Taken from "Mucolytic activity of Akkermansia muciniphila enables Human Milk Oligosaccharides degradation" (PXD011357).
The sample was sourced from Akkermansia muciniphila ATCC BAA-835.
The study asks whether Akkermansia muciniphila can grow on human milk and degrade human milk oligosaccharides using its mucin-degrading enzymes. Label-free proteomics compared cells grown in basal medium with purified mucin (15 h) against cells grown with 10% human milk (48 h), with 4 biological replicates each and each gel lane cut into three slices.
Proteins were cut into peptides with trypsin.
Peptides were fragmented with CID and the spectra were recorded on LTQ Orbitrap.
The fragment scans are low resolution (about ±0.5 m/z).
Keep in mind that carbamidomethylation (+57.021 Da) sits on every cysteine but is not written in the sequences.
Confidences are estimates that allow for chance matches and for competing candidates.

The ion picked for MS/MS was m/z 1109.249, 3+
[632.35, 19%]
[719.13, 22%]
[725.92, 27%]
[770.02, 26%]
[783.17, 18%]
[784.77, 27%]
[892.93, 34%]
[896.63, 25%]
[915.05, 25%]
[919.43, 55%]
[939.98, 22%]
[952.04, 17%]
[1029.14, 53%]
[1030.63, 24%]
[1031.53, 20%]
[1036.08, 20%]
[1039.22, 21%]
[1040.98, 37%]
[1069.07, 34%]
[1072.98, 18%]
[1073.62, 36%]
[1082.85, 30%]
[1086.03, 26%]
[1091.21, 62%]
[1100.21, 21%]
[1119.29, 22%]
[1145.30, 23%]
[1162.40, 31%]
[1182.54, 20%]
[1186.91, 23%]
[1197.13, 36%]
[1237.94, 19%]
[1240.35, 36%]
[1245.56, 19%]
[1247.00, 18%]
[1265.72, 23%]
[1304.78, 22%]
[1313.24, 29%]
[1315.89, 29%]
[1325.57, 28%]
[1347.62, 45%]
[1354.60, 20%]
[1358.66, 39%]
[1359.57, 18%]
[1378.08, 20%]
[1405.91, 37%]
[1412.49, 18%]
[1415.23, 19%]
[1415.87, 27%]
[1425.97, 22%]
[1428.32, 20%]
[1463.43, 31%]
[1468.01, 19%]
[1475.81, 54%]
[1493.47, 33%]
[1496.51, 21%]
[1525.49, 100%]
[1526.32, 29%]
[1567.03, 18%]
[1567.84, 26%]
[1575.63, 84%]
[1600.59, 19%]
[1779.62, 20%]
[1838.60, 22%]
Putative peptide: GACIIGQSGGPTAVINASALGAIQSALQSEQVTR (90%)
Mods: only the fixed ones
Backbone bonds with an ion: 9 of 33
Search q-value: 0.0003
Taxon: Akkermansia muciniphila
Neutral mass: 3324.725 Da
Stretches of unproven order: G1-G6, Q7-V14, I15-A17, S18-I23, Q24-L27, Q31-V32, T33-R34
Peak assignments:
[632.35, 19%] = y5
[719.13, 22%] = y6
[725.92, 27%] = ?
[770.02, 26%] = ?
[783.17, 18%] = ?
[784.77, 27%] = b17++
[892.93, 34%] = ?
[896.63, 25%] = ?
[915.05, 25%] = ?
[919.43, 55%] = ?
[939.98, 22%] = ?
[952.04, 17%] = ?
[1029.14, 53%] = y20++
[1030.63, 24%] = ?
[1031.53, 20%] = ?
[1036.08, 20%] = ?
[1039.22, 21%] = ?
[1040.98, 37%] = b23++
[1069.07, 34%] = ?
[1072.98, 18%] = ?
[1073.62, 36%] = ?
[1082.85, 30%] = ?
[1086.03, 26%] = ?
[1091.21, 62%] = ?
[1100.21, 21%] = ?
[1119.29, 22%] = ?
[1145.30, 23%] = ?
[1162.40, 31%] = ?
[1182.54, 20%] = ?
[1186.91, 23%] = ?
[1197.13, 36%] = ?
[1237.94, 19%] = ?
[1240.35, 36%] = b27++
[1245.56, 19%] = ?
[1247.00, 18%] = ?
[1265.72, 23%] = ?
[1304.78, 22%] = ?
[1313.24, 29%] = ?
[1315.89, 29%] = ?
[1325.57, 28%] = ?
[1347.62, 45%] = b29++
[1354.60, 20%] = ?
[1358.66, 39%] = ?
[1359.57, 18%] = ?
[1378.08, 20%] = y28++
[1405.91, 37%] = ?
[1412.49, 18%] = b30++
[1415.23, 19%] = ?
[1415.87, 27%] = ?
[1425.97, 22%] = ?
[1428.32, 20%] = ?
[1463.43, 31%] = ?
[1468.01, 19%] = ?
[1475.81, 54%] = ?
[1493.47, 33%] = ?
[1496.51, 21%] = ?
[1525.49, 100%] = b32++
[1526.32, 29%] = ?
[1567.03, 18%] = ?
[1567.84, 26%] = b17
[1575.63, 84%] = ?
[1600.59, 19%] = ?
[1779.62, 20%] = ?
[1838.60, 22%] = ?